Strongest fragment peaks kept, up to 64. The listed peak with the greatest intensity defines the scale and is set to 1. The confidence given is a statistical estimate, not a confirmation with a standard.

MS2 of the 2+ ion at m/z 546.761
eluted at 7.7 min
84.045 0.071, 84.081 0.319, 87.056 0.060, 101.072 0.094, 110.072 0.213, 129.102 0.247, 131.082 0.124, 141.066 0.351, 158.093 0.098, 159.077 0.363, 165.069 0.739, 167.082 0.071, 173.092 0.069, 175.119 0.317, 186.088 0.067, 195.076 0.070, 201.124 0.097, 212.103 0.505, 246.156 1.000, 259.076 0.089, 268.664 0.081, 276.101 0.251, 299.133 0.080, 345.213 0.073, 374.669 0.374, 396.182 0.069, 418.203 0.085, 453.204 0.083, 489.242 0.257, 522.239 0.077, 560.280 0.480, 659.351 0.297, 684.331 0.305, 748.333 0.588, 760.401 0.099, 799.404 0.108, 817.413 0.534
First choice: M[Oxidation]QGTVAAGDAR
Probability: 0.99
PTMs: oxidation on M1; Share of listed intensity explained: 60%; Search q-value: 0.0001; Organism: Myxococcus xanthus; Observed mass: 1091.507 Da; Stretches of unproven order: M1-Q2, G8-D9
Explained peaks: 175.119 y1 | 246.156 y2 | 418.203 y4 | 489.242 y5 | 560.280 y6 | 659.351 y7 | 760.401 y8 | 817.413 y9 | 276.101 b2 | 158.093 y1-NH3 | 799.404 y9-H2O | 212.103 b2-CH4SO | 259.076 b2-NH3 | 131.082 GT-CO internal | 141.066 GT-H2O internal | 159.077 GT internal | 186.088 QG internal | 201.124 TV internal | 84.045 immonium Q-NH3 | 101.072 immonium Q

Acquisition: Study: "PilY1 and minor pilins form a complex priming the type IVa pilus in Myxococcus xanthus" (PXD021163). The sample comes from Myxococcus xanthus DK 1622. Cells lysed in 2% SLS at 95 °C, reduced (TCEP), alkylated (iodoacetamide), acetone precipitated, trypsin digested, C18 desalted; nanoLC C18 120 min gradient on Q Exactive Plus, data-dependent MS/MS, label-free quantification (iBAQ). Proteins were cut into peptides with trypsin.